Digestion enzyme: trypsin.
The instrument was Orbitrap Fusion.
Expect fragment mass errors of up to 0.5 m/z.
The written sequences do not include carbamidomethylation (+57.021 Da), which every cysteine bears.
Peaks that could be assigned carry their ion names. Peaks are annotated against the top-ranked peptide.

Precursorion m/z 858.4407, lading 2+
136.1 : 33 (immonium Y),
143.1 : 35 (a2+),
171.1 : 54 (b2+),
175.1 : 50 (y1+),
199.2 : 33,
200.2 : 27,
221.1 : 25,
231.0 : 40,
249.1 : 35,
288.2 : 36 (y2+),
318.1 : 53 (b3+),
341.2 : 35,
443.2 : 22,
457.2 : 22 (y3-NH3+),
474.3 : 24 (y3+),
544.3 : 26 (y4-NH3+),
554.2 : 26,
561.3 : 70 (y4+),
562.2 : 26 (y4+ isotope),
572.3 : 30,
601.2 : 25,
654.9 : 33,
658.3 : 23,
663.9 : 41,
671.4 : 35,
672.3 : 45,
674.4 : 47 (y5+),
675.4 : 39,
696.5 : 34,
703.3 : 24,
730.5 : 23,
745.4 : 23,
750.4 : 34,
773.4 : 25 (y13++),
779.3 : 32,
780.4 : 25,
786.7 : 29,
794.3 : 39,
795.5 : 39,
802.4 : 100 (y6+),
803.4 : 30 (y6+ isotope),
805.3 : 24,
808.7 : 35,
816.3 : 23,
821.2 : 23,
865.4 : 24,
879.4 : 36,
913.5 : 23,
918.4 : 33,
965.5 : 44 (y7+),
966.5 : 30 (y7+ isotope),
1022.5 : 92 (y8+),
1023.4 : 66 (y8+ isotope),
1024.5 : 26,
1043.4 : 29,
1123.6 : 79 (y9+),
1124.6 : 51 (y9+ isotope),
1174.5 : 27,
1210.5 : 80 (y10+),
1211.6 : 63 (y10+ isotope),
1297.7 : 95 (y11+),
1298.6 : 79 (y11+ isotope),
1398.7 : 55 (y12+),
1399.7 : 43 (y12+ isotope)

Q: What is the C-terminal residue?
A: Arginine (R).

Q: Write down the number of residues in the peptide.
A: 15 residues in total.

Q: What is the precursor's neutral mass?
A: 1714.867 Da, where the mass equals 2 times (m/z − 1.00728).

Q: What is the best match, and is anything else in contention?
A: AVFTSSTGYQLSWIR
Match probability: 99%

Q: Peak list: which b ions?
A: b2 and b3.